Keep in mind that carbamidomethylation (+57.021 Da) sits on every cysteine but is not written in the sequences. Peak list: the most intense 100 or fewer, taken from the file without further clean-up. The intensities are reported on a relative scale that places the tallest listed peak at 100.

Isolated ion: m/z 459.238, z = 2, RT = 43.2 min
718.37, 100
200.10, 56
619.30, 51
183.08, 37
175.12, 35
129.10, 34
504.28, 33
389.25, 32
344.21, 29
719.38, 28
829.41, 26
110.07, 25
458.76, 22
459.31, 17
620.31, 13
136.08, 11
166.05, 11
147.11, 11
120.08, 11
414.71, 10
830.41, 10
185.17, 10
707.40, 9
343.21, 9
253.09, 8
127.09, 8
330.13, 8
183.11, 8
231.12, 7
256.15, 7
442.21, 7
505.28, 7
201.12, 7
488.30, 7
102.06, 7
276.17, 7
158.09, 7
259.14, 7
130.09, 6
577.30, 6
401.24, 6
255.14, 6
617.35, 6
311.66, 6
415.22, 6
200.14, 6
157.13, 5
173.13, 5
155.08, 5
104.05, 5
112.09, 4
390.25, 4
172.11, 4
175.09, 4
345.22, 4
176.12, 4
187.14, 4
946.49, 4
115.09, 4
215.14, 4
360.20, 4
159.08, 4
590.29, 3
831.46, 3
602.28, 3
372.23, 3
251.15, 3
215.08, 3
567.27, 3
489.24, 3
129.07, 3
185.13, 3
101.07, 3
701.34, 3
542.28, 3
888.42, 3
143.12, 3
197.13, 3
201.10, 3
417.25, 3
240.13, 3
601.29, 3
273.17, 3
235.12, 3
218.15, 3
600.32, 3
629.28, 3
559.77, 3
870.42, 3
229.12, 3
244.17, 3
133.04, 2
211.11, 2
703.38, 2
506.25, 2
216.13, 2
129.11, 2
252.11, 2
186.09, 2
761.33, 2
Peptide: AQVDDLTR, probability 99%
Calculated mass: 916.4614 Da
Matched intensity: 55%
Cleavages seen: 6 of 7
Peak labels: 101.07 (imm. Q); 112.09 (imm. R-NH3); 129.11 (imm. R); 158.09 (y1-NH3+); 172.11 (a2+); 175.12 (y1+); 176.12 (y1+ 13C); 183.08 (b2-NH3+); 187.14 (int LT-CO); 197.13 (int LT-H2O); 200.10 (b2+); 201.10 (b2+ 13C); 201.12 (int DL-CO); 215.14 (int LT); 229.12 (int DL); 259.14 (y2-NH3+); 276.17 (y2+); 330.13 (int VDD); 372.23 (y3-NH3+); 389.25 (y3+); 390.25 (y3+ 13C); 414.71 (y7-H2O++); 415.22 (y7-H2O++ 13C); 504.28 (y4+); 505.28 (y4+ 13C); 601.29 (y5-H2O+); 602.28 (y5-NH3+); 619.30 (y5+); 620.31 (y5+ 13C); 701.34 (y6-NH3+); 718.37 (y6+); 719.38 (y6+ 13C); 829.41 (y7-NH3+); 830.41 (y7-NH3+ 13C)

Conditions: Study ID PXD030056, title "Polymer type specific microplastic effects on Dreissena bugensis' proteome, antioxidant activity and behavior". The sample under study is from Dreissena rostriformis bugensis. Sample conditions: material: digestive gland. Digestion: trypsin. Note that the instrument was Q Exactive HF-X.